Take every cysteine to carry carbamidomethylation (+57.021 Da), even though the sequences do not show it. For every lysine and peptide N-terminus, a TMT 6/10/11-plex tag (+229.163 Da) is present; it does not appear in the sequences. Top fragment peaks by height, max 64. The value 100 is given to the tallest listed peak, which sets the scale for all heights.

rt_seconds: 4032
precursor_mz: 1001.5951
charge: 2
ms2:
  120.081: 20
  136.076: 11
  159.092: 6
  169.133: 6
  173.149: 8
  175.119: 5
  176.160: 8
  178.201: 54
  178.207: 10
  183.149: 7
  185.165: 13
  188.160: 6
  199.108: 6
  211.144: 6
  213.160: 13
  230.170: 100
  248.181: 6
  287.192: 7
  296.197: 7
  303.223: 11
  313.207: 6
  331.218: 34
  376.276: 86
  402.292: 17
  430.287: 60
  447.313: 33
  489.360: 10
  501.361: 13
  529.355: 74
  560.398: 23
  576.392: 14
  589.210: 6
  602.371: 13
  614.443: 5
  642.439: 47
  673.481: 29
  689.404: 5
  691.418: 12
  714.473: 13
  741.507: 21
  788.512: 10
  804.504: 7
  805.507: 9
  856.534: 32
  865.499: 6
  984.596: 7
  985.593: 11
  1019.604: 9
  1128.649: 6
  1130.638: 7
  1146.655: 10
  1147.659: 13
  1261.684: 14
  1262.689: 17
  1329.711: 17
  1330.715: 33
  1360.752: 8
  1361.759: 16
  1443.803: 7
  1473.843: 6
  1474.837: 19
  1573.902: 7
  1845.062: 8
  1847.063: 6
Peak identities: 376.276: y1 +K | 447.313: y2 +A | 560.398: y3 +L | 673.481: y4 +I | 788.512: y5 +D | 1146.655: y8 +QTE | 1261.684: y9 +D | 1360.752: y10 +V | 1473.843: y11 +L | 331.218: b1 +T | 430.287: b2 +V | 529.355: b3 +V | 642.439: b4 +L | 741.507: b5 +V | 856.534: b6 +D | 984.596: b7 +Q | 1329.711: b10 +TED | 1128.649: y8-H2O | 303.223: a1 | 402.292: a2 | 501.361: a3 | 614.443: a4 | 185.165: int VL-CO | 213.160: int VL | 230.170: whole tag | 1147.659: y8 M+1 | 1262.689: y9 M+1
Call: TVVLVDQTEDILAK
Estimated probability: 99%
Also possible: none close
Monoisotopic mass: 2001.1764 Da; Explained intensity: 64%; Protein match: Hydroxyacyl-coenzyme A dehydrogenase, mitochondrial (Hadh, Q61425); Neutral mass: 2001.176 Da; Cleavage: one end was not made by the enzyme

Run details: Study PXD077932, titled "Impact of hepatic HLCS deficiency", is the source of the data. The sample was sourced from Mus musculus. Protein cleavage by trypsin. Data were collected with HCD fragmentation on Orbitrap Fusion Lumos.